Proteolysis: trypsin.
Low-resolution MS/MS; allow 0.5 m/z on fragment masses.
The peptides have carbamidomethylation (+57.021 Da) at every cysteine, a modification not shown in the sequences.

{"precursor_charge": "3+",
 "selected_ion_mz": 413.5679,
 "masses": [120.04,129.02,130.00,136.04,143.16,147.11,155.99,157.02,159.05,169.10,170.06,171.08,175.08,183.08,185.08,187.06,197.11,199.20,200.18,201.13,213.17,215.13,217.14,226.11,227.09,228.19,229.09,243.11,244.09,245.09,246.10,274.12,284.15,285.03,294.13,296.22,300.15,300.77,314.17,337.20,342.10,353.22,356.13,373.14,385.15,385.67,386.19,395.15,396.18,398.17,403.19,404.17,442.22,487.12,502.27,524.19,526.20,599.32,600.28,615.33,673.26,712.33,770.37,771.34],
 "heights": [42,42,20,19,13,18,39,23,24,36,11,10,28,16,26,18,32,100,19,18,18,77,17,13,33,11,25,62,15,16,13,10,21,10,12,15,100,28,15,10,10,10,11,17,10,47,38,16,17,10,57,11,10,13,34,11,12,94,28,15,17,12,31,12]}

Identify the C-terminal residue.
H (histidine).

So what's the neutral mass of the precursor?
Neutral mass = 3 × (m/z − 1.00728) = 1237.682 Da.

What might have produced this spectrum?
- IIELPFQNKH (confident)

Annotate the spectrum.
155.99 y1 +H, 284.15 y2 +K, 398.17 y3 +N, 526.20 y4 +Q, 673.26 y5 +F, 337.20 y5++, 770.37 y6 +P, 385.67 y6++, 442.22 y7++ +L, 227.09 b2 +II, 356.13 b3 +E, 199.20 a2, 120.04 immonium F, 771.34 y6 13C

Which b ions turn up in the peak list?
b2 and b3.